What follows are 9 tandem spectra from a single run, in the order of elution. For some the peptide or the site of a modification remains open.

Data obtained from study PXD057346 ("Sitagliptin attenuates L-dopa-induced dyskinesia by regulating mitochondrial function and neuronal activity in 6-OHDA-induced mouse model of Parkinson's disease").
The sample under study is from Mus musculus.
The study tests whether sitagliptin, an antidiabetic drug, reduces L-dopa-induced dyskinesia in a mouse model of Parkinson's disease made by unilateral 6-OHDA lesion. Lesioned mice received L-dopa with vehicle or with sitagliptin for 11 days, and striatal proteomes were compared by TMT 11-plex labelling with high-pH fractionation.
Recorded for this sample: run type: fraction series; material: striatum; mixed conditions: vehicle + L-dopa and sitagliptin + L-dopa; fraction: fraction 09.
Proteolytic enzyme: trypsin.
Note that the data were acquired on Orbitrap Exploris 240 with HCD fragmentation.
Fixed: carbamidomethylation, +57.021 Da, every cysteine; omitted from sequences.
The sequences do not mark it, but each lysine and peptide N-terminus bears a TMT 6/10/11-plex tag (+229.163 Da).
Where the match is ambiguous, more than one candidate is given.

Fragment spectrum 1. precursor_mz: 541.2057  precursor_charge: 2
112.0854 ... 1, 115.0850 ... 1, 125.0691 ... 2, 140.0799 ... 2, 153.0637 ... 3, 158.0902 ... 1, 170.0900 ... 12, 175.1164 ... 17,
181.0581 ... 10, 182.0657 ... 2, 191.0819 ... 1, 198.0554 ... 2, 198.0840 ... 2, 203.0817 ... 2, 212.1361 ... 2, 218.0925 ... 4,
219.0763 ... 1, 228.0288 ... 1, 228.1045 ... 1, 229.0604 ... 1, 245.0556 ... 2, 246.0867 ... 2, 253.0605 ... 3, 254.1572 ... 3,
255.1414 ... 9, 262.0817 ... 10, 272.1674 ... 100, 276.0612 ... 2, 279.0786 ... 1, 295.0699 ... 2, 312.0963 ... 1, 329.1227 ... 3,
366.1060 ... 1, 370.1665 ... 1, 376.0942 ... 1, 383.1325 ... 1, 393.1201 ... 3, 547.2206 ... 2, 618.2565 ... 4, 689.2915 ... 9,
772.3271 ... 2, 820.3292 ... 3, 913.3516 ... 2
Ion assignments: -
Assignment: none found

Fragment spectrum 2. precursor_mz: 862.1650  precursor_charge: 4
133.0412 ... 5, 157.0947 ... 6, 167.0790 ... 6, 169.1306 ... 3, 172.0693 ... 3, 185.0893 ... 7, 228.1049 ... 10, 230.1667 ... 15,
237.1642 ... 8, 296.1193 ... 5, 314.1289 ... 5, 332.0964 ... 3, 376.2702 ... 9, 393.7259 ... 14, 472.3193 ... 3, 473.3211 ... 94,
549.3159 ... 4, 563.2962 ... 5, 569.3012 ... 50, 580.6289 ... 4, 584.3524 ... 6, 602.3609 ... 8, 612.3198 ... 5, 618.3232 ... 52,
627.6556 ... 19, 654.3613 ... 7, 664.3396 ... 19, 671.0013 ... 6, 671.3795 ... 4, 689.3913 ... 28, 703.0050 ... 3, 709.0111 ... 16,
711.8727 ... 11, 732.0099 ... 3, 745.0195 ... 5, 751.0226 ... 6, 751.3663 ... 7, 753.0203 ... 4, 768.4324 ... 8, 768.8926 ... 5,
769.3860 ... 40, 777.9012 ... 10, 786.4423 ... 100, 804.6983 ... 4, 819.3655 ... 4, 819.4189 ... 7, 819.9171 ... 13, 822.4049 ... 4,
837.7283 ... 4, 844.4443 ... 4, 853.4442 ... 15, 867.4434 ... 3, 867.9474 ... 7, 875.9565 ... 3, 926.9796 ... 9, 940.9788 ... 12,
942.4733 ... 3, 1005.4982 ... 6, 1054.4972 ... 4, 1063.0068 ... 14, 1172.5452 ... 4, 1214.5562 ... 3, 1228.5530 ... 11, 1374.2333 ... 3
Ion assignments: -
Assignment: no peptide assigned

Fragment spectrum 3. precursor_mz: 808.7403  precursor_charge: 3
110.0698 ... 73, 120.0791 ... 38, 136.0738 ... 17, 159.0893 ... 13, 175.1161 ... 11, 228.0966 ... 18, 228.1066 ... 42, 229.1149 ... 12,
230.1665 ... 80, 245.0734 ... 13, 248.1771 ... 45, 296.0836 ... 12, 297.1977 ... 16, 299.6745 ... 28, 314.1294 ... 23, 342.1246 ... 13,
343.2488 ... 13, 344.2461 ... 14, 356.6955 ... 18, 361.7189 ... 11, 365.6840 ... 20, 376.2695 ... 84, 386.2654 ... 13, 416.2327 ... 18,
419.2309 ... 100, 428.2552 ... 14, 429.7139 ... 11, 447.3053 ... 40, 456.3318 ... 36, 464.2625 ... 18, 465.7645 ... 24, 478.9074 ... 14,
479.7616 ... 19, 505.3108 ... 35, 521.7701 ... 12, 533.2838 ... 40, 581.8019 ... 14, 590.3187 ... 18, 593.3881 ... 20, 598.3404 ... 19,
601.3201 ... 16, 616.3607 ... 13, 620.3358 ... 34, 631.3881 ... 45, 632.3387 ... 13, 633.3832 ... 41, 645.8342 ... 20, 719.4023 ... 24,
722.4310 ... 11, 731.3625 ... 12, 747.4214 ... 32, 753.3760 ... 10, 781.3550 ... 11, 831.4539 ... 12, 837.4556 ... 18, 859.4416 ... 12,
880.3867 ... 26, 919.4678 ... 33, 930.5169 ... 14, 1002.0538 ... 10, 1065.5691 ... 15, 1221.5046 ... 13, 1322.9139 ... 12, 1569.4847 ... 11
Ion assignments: imm. F 120.0791, imm. W 159.0893, y1 376.2695, y2 505.3108, y7^2 533.2838, b5 831.4539, b7 1065.5691
Assignment: WTISNFSFFMDGTREK, uncertain

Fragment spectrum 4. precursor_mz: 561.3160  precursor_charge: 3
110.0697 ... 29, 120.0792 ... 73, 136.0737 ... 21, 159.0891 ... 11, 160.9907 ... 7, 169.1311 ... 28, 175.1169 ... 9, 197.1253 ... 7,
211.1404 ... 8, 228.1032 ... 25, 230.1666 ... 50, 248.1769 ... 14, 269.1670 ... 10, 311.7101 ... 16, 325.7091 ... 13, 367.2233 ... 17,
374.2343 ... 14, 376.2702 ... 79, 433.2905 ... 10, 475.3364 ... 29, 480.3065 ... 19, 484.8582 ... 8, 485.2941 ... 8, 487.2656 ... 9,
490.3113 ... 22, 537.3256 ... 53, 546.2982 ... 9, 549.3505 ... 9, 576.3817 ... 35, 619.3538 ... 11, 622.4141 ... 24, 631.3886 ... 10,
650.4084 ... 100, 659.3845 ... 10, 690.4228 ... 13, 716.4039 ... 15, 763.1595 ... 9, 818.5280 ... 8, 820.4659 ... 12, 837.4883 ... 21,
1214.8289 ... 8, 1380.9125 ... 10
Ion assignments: imm. F 120.0792, intact tag 230.1666, y1 376.2702, y2 433.2905, y3 490.3113, b4 546.2982, y4 619.3538, a5 631.3886, b5 659.3845, b6 716.4039
Assignment: TSAGLGFSLEGGK, probable

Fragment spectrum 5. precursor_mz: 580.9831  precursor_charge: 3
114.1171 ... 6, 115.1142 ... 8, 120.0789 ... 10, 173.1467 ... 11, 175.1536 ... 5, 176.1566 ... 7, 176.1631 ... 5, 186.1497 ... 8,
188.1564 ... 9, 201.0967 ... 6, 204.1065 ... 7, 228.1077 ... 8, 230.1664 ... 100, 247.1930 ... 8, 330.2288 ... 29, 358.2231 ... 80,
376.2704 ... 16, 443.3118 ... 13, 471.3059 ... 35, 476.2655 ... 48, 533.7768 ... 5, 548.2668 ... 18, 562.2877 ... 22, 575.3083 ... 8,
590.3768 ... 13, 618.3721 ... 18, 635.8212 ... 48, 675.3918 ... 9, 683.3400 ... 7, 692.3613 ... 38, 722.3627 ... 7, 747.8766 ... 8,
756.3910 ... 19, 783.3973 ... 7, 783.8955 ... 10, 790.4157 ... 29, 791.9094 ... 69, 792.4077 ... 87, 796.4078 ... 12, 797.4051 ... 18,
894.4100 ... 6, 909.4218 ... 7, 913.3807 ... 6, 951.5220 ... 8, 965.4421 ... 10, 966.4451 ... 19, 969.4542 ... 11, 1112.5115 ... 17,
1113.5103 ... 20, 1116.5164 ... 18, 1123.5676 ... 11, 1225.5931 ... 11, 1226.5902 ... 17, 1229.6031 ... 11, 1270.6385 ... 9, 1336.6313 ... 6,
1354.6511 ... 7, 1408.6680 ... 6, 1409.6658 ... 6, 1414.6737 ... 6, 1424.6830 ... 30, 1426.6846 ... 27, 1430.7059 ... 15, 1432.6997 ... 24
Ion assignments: -
Assignment: no reliable match

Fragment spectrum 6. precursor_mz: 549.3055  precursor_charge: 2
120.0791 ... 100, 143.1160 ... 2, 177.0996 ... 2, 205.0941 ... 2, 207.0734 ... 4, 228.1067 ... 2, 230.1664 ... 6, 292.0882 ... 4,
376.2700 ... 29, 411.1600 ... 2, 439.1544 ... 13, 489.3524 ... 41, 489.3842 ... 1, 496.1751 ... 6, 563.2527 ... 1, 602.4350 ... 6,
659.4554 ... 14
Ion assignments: -
Assignment: no peptide assigned

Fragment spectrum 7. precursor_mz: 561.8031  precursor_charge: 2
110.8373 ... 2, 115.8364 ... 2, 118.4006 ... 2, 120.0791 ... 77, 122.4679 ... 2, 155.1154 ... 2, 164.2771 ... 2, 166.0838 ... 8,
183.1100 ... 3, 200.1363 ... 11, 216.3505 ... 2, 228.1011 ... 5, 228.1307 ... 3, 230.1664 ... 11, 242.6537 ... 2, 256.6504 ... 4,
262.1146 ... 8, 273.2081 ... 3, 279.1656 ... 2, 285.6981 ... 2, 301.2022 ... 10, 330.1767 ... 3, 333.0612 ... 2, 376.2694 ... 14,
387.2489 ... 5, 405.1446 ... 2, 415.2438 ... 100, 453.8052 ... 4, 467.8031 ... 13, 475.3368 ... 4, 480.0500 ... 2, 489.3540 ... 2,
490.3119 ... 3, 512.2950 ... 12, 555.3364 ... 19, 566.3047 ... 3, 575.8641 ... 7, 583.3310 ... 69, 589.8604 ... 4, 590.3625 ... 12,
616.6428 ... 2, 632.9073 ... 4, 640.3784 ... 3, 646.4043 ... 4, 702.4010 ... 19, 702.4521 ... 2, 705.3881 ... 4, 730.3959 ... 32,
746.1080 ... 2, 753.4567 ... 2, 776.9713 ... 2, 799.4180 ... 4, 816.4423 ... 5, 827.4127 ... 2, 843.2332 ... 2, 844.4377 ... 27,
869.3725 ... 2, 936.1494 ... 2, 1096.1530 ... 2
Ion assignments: -
Assignment: unassigned

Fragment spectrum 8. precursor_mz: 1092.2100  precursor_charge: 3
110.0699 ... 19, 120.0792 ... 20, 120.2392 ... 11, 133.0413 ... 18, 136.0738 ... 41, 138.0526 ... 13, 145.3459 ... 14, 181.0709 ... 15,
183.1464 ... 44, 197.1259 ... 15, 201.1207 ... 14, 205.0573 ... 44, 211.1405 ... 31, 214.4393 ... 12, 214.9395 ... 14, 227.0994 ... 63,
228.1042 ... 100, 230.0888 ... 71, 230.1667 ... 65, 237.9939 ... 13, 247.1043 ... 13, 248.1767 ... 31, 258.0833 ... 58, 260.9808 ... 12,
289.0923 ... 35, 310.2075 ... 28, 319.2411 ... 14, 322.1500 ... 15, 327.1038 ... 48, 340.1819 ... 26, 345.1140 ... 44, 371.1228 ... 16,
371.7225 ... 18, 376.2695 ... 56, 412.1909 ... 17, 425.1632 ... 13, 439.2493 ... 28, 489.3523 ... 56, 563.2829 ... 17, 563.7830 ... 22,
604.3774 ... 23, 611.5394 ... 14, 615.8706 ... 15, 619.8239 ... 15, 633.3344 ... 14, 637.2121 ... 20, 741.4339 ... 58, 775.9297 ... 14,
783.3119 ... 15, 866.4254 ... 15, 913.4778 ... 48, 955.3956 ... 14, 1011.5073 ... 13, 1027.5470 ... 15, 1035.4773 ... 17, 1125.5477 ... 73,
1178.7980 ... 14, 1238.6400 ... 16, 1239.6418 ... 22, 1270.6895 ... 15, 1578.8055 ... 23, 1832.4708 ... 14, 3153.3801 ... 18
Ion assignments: -
Assignment: no reliable match

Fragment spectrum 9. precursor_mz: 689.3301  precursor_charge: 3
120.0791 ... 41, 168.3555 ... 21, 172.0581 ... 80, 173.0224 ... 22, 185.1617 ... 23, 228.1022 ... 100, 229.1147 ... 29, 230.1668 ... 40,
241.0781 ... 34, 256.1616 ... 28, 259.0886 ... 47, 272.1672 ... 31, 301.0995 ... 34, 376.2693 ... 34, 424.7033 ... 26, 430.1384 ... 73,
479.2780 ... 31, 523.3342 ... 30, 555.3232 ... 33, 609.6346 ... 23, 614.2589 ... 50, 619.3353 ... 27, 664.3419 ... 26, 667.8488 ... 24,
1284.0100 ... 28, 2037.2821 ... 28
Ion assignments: -
Assignment: unidentified